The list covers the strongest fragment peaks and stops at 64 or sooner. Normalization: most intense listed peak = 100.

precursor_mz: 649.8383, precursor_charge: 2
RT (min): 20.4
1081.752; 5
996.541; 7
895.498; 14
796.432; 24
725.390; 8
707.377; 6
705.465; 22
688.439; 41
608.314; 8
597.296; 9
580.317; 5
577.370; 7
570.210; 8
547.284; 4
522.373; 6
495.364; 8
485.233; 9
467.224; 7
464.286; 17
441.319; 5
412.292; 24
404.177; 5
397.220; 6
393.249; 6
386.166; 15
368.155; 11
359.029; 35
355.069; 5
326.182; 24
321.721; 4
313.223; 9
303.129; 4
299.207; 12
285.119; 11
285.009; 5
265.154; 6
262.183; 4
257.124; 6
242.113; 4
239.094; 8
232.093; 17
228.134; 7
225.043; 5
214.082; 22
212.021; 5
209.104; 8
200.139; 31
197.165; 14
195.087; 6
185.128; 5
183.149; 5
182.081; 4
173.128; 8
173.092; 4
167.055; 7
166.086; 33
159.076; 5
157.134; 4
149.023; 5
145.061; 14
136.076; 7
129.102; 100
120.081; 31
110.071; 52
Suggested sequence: SGSATVAKAEAHGL
How sure: 99%
Calculated monoisotopic mass: 1297.6626 Da
Error: -0.4 ppm
Bond coverage: 9 of 13
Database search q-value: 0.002
Protein match: Ketol-acid reductoisomerase (NADP(+)) (ilvC, Q9HVA2)
Species: Pseudomonas aeruginosa
Observed mass: 1297.662 Da
Specificity: one end was not made by the enzyme
Residues the ladder does not order: S1-G2, A9-E10, H12-L14
Peaks accounted for:
  110.071 H immonium
  145.061 b(2)
  214.082 b(3)-H2O
  232.093 b(3)
  285.119 b(4)-H2O
  299.207 VAK internal
  303.129 b(4)
  326.182 y(3)
  386.166 b(5)-H2O
  397.220 y(4)
  404.177 b(5)
  485.233 b(6)-H2O
  597.296 y(6)
  707.377 y(7)-H2O
  725.390 y(7)
  796.432 y(8)
  895.498 y(9)
  996.541 y(10)

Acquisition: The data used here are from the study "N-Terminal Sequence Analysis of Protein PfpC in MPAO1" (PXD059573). The sample was sourced from Pseudomonas aeruginosa PAO1. Sample conditions: strain: MPAO1; extract: in-gel protease digest. The digestion used chymotrypsin. Instrument: Q Exactive HF.